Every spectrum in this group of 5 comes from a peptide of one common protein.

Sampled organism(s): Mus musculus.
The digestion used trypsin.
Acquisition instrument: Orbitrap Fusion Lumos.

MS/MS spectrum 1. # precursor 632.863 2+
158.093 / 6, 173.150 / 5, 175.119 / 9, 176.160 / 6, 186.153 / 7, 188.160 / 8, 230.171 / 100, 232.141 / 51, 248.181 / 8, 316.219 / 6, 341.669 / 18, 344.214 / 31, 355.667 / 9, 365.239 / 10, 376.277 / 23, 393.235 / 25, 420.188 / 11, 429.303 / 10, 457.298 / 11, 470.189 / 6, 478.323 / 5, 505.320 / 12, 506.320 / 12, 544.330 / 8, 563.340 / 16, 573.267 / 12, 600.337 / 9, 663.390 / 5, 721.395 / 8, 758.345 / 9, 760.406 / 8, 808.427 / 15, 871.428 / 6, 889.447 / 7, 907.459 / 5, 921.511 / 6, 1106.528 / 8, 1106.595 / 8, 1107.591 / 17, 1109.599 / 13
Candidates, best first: {"[+229.1629]-NISSEEK[+229.1629]": 0.99}
Annotation: 376.277 = y1 +K[+229.1629], 505.320 = y2 +E, 721.395 = y4 +SE, 808.427 = y5 +S, 921.511 = y6 +I, 344.214 = b1 +[+229.1629]-N, 457.298 = b2 +I, 544.330 = b3 +S, 760.406 = b5 +SE, 889.447 = b6 +E, 316.219 = a1, 429.303 = a2, 230.171 = whole tag

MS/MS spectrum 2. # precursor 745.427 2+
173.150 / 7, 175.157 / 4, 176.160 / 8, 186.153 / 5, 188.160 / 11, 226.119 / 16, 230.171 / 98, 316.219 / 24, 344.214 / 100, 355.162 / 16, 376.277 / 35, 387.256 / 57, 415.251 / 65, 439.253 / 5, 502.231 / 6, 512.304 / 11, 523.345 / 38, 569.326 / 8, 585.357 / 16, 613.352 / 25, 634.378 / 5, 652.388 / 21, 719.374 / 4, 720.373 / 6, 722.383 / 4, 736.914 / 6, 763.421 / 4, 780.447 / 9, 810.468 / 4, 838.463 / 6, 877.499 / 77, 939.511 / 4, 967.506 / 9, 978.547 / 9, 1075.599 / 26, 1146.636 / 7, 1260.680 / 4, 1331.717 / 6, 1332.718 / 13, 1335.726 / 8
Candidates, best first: {"[+229.1629]-NAPTPQEFK[+229.1629]": 0.99}
Annotation: 376.277 = y1 +K[+229.1629], 523.345 = y2 +F, 652.388 = y3 +E, 780.447 = y4 +Q, 877.499 = y5 +P, 439.253 = y5++, 978.547 = y6 +T, 1075.599 = y7 +P, 1146.636 = y8 +A, 344.214 = b1 +[+229.1629]-N, 415.251 = b2 +A, 512.304 = b3 +P, 613.352 = b4 +T, 838.463 = b6 +PQ, 967.506 = b7 +E, 634.378 = y3-H2O, 763.421 = y4-NH3, 316.219 = a1, 387.256 = a2, 585.357 = a4, 810.468 = a6, 939.511 = a7, 736.914 = parent-NH3++, 226.119 = int(PQ), 355.162 = int(PQE), 502.231 = int(PQEF), 230.171 = whole tag

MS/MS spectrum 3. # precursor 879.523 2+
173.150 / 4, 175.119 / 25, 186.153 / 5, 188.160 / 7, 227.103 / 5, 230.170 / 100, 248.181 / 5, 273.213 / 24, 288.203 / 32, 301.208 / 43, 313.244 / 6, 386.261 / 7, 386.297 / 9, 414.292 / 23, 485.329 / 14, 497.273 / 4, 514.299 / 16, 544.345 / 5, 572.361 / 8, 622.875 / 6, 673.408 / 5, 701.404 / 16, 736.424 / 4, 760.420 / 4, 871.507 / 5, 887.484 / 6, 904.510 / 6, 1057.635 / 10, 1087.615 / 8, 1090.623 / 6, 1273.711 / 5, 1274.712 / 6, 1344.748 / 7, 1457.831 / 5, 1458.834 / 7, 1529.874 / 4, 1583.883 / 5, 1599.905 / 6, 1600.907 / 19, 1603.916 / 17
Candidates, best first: {"[+229.1629]-ALASEWK[+229.1629]PEIR": 0.99}
Annotation: 175.119 = y1 +R, 288.203 = y2 +I, 514.299 = y4 +PE, 1057.635 = y6 +WK[+229.1629], 1273.711 = y8 +SE, 1344.748 = y9 +A, 1457.831 = y10 +L, 301.208 = b1 +[+229.1629]-A, 414.292 = b2 +L, 485.329 = b3 +A, 572.361 = b4 +S, 701.404 = b5 +E, 887.484 = b6 +W, 622.875 = b7++ +K[+229.1629], 497.273 = y4-NH3, 273.213 = a1, 386.297 = a2, 673.408 = a5, 227.103 = int(PE), 544.345 = int(WK[+229.1629]), 760.420 = int(SEWK[+229.1629]), 230.170 = whole tag, 1274.712 = y8 isotope, 1458.834 = y10 isotope

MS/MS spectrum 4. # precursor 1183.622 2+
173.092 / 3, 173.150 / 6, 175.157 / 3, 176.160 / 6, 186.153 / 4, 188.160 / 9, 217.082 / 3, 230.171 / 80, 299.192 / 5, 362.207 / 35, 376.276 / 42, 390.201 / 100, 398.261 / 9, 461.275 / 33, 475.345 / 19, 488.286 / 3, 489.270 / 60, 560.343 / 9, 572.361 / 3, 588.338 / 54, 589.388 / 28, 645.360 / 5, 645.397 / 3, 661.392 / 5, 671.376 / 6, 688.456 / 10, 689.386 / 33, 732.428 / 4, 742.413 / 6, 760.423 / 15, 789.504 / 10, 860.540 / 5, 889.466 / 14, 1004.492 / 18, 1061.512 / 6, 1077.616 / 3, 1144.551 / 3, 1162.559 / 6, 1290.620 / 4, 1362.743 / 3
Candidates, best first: {"[+229.1629]-C[+57.0215]VVTAEDGTQSEATVNVK[+229.1629]": 0.99}
Annotation: 376.276 = y1 +K[+229.1629], 475.345 = y2 +V, 589.388 = y3 +N, 688.456 = y4 +V, 789.504 = y5 +T, 860.540 = y6 +A, 1362.743 = y11, 390.201 = b1 +[+229.1629]-C[+57.0215], 489.270 = b2 +V, 588.338 = b3 +V, 689.386 = b4 +T, 760.423 = b5 +A, 889.466 = b6 +E, 1004.492 = b7 +D, 1061.512 = b8 +G, 1162.559 = b9 +T, 1290.620 = b10 +Q, 572.361 = y3-NH3, 671.376 = b4-H2O, 742.413 = b5-H2O, 1144.551 = b9-H2O, 362.207 = a1, 461.275 = a2, 560.343 = a3, 661.392 = a4, 732.428 = a5, 173.092 = int(TA), 217.082 = int(SE), 230.171 = whole tag

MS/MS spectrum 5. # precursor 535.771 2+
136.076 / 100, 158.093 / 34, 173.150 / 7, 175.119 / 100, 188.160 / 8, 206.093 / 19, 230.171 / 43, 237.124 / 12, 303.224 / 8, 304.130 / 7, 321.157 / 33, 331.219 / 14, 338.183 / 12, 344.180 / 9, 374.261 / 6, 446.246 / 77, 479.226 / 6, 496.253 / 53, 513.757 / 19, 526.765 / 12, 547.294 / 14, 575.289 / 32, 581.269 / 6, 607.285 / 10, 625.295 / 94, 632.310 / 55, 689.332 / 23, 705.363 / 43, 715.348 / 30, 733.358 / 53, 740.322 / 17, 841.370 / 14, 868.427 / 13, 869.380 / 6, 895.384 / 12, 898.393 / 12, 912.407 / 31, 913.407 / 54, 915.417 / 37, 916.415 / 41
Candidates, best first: {"[+229.1629]-TDEGTYR": 0.99}
Annotation: 175.119 = y1 +R, 338.183 = y2 +Y, 496.253 = y4 +GT, 625.295 = y5 +E, 740.322 = y6 +D, 331.219 = b1 +[+229.1629]-T, 446.246 = b2 +D, 575.289 = b3 +E, 632.310 = b4 +G, 733.358 = b5 +T, 158.093 = y1-NH3, 321.157 = y2-NH3, 479.226 = y4-NH3, 607.285 = y5-H2O, 715.348 = b5-H2O, 303.224 = a1, 547.294 = a3, 705.363 = a5, 526.765 = parent-H2O++, 136.076 = imm Y, 230.171 = whole tag

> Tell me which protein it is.
Neural cell adhesion molecule 1 (Ncam1, P13595).

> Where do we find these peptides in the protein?
CVVTAEDGTQSEATVNVK (96-113), NAPTPQEFK (122-130), TDEGTYR (182-188), NISSEEK (348-354), ALASEWKPEIR (641-651).

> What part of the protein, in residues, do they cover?
Covered: 52 of 1115 residues = 5%.